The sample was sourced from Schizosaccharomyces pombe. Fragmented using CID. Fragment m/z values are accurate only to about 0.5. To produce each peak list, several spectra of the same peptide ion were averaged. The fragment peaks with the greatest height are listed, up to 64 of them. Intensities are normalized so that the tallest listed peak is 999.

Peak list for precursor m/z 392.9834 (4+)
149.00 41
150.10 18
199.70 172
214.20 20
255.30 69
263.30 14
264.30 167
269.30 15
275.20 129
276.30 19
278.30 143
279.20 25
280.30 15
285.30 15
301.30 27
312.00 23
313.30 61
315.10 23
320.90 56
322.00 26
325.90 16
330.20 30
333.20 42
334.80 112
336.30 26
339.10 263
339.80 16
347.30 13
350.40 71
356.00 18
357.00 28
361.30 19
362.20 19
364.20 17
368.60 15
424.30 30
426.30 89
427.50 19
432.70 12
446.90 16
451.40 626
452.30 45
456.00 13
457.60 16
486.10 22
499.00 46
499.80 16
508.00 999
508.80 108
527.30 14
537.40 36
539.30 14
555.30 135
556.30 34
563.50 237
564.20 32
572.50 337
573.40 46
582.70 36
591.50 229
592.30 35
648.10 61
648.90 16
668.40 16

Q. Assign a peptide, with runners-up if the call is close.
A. GRVIELLRDELAGK (confidence 99%)

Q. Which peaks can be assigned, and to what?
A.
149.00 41 none
150.10 18 none
199.70 172 none
214.20 20 b2
255.30 69 none
263.30 14 none
264.30 167 none
269.30 15 none
275.20 129 y3
276.30 19 none
278.30 143 b5++
279.20 25 none
280.30 15 none
285.30 15 none
301.30 27 none
312.00 23 none
313.30 61 b3
315.10 23 none
320.90 56 none
322.00 26 none
325.90 16 none
330.20 30 none
333.20 42 none
334.80 112 b6++
336.30 26 none
339.10 263 y9+++
339.80 16 none
347.30 13 none
350.40 71 none
356.00 18 none
357.00 28 none
361.30 19 none
362.20 19 none
364.20 17 none
368.60 15 none
424.30 30 none
426.30 89 b4
427.50 19 none
432.70 12 none
446.90 16 none
451.40 626 y8++
452.30 45 none
456.00 13 none
457.60 16 none
486.10 22 none
499.00 46 none
499.80 16 none
508.00 999 y9++
508.80 108 none
527.30 14 none
537.40 36 b5-H2O
539.30 14 none
555.30 135 b5
556.30 34 b5 isotope
563.50 237 y10-H2O++
564.20 32 none
572.50 337 y10++
573.40 46 none
582.70 36 none
591.50 229 b10++
592.30 35 none
648.10 61 b11++
648.90 16 none
668.40 16 none

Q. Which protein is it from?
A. Tripeptidyl-peptidase 2 homolog (tpp2, Q9UT05), residues 345 to 358.

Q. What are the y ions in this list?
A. y3, y8, y9 and y10.